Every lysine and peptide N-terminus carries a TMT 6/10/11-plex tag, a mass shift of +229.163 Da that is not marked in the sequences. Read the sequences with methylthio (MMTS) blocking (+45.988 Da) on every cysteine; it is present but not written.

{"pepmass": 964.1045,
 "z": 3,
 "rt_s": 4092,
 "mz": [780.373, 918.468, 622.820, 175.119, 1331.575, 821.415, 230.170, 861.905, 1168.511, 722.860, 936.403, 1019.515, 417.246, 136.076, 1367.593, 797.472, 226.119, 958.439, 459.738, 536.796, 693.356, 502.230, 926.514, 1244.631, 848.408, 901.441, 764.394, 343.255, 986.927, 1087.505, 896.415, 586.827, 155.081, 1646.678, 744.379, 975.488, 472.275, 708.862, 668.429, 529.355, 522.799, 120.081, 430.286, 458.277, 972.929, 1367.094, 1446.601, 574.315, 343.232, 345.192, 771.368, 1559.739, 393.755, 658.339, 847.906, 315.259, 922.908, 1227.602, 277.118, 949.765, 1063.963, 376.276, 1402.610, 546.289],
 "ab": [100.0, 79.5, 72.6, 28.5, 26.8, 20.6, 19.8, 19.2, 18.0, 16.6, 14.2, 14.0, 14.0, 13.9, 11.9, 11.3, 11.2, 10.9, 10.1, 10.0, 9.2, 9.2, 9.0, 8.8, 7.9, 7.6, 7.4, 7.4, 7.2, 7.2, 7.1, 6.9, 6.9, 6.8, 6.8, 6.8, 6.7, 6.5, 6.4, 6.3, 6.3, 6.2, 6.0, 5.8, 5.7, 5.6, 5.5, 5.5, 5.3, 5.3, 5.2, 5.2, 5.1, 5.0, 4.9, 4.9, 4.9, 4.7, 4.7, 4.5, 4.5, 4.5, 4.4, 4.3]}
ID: LSVREEEGDAEDYCTPGAFELER (near certain)
Elemental formula: C119[13C]4H189N30[15N]O45S2; Error: -2.9 ppm; Share of listed intensity explained: 84%; Bond coverage: 19 of 22; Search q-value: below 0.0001; Protein: Dual specificity phosphatase 29 (Dusp29, Q8BK84); Residues: 20-42; Neutral mass: 2889.292 Da; Order not shown by the fragments: G8-D9, L21-E22
Fragment matches: 120.081 Imm-F; 136.076 Imm-Y; 155.081 int. PG; 175.119 y1; 226.119 int. PGA; 230.170 whole tag; 277.118 int. FE; 315.259 a1; 343.232 b4++; 343.255 b1; 417.246 y3; 430.286 b2; 459.738 y8++; 472.275 b6++; 502.230 int. PGAFE; 529.355 b3; 536.796 b7++; 546.289 y4; 622.820 b9++; 658.339 b10++; 668.429 b4-NH3; 693.356 y5; 722.860 b11++; 764.394 y6; 771.368 b12-H2O++; 780.373 b12++; 797.472 b5-NH3; 821.415 y7; 861.905 b13++; 901.441 y8-NH3; 918.468 y8; 926.514 b6-NH3; 936.403 b14++; 958.439 precursor-NH3+++; 986.927 b15++; 1019.515 y9; 1063.963 b17++; 1168.511 y10; 1227.602 b9-NH3; 1244.631 b9; 1331.575 y11; 1446.601 y12; 1559.739 b12; 1646.678 y14

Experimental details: The sample was taken from Mus musculus. Recorded for this sample: strain: C57BL/6J; material: quadriceps muscle; extract: TiO2 phosphopeptide enrichment (acetyl-lysine flow-through); sex: male; mixed groups: young, aged, aged + Corylin, pooled reference. Proteins were digested with trypsin. Measured on Orbitrap Fusion Lumos.